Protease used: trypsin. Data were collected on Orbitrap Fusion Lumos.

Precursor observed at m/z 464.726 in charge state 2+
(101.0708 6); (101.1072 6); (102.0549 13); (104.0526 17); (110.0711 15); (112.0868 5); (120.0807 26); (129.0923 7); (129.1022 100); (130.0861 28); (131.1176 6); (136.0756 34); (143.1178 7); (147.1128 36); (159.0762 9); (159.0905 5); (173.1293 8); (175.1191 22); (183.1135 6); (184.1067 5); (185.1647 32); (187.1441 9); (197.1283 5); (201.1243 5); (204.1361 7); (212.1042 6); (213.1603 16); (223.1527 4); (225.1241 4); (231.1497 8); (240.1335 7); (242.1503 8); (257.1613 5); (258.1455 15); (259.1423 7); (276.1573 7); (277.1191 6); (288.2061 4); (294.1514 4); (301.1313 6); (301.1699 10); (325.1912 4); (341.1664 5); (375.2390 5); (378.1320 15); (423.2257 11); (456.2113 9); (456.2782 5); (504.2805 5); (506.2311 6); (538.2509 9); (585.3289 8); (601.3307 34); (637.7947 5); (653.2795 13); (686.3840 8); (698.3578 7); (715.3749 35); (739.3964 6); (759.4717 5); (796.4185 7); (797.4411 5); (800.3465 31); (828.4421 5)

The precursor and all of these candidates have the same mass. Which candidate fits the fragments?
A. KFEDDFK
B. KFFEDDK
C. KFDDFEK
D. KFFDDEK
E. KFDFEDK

(C)

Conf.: 0.99
What each peak is: 129.1022 = y1-H2O; 147.1128 = y1; 800.3465 = y6; 130.0861 = y1-NH3; 120.0807 = immonium F; 378.1320 = internal-FDD; 258.1455 = y2-H2O; 102.0549 = immonium E; 653.2795 = y5; 423.2257 = y3; 456.2113 = precursor-NH3²⁺; 538.2509 = y4; 259.1423 = b2-NH3; 276.1573 = y2; 101.1072 = a1; 506.2311 = b4